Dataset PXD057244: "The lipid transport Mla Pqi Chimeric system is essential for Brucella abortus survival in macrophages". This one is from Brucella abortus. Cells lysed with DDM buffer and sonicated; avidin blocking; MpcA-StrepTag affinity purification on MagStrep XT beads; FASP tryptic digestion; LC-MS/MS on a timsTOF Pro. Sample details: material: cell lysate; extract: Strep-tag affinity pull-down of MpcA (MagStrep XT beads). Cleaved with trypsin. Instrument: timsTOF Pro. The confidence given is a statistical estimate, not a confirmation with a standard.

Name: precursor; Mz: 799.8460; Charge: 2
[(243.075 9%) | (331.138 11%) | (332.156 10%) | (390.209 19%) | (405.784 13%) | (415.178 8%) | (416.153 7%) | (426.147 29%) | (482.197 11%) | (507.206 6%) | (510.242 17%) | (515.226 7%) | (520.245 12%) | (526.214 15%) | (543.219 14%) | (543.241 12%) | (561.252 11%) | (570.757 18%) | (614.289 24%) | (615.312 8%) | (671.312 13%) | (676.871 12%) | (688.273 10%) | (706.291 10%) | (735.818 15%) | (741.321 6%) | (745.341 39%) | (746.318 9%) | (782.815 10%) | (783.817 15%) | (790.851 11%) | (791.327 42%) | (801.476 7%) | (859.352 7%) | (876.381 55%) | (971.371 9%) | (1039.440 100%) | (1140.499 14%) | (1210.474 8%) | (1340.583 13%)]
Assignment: QMNSVYMMSHSGAR (strong)
Elemental formula: C64H103N21O21S3
Calculated monoisotopic mass: 1597.6800 Da
Bonds covered: 5 of 13
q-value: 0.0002
From protein: DNA-directed RNA polymerase subunit beta' (rpoC, Q57CP9)
Location: 715-728
Observed mass: 1597.677 Da
Order not fixed by the main ion series: M2-V5, M8-H10, S11-R14
What each peak is: 1039.440 y(9), 876.381 y(8), 791.327 prec-NH3 2+, 745.341 y(7), 390.209 y(4), 510.242 y(5)-NH3, 735.818 y(13) 2+, 543.219 b(5)-NH3, 790.851 prec-H2O 2+, 561.252 y(10)-NH3 2+, 706.291 b(6)-NH3, 859.352 y(8)-NH3